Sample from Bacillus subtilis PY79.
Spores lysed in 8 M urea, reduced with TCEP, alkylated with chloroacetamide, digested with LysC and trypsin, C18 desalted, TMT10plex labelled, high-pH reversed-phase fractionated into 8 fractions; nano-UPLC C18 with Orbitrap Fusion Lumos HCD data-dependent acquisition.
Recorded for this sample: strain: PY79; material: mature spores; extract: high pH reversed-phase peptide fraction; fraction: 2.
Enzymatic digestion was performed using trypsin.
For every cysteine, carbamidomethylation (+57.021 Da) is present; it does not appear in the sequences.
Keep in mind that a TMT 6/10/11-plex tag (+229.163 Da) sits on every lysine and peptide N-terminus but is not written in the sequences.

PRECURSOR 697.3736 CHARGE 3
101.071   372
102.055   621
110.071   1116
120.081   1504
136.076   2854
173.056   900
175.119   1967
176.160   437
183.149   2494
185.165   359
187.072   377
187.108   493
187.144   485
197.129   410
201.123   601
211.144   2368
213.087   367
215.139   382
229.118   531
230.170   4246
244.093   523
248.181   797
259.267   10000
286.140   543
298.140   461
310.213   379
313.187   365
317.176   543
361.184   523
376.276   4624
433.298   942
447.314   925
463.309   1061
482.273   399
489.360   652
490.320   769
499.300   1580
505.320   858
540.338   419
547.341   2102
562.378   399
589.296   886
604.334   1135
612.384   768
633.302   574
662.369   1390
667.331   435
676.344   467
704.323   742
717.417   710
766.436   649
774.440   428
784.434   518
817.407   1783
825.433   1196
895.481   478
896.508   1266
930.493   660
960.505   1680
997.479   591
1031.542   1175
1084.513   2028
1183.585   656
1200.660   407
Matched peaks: 175.119 -> y1 | 230.170 -> cleaved tag | 361.184 -> y3 | 540.338 -> b4-CH4SO | 589.296 -> y5 | 604.334 -> b4 | 704.323 -> y6 | 717.417 -> b5 | 774.440 -> b6 | 817.407 -> y7 | 896.508 -> b8-CH4SO | 930.493 -> y8 | 960.505 -> b8 | 1031.542 -> y9
Likeliest peptide: M(+15.99)AVGLGADVTIIDLN(+0.98)ADR 95%
Elemental formula: C86[13C]4H153N22[15N]O31S | Monoisotopic mass: 2089.0928 Da | Error: +2.9 ppm | Explained intensity: 24% | Bonds covered: 11 of 17 | From protein: Alanine dehydrogenase (ald, Q08352) | Position in protein: 184-201 | Protein's organism: Bacillus subtilis | Order not fixed by the main ion series: M1-G4, A7-D8, L14-N15, A16-D17